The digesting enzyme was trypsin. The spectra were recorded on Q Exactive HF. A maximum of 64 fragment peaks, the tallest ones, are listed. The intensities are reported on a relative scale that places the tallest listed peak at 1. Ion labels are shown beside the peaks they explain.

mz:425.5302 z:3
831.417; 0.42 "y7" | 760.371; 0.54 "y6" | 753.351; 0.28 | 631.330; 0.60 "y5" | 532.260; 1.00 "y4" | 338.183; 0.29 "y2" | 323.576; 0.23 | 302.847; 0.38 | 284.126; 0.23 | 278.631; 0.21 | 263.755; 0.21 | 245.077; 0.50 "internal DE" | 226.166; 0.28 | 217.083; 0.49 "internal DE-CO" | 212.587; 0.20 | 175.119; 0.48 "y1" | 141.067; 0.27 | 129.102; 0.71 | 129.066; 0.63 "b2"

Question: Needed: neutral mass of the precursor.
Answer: Computed: 1273.569 Da. Method: (m/z − 1.00728) × 3.

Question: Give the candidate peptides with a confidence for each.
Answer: AGADEAEVGHYR [99%]

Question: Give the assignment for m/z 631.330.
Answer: m/z 631.330 is assigned as y5, that is, the last 5 residues (VGHYR), charge 1+.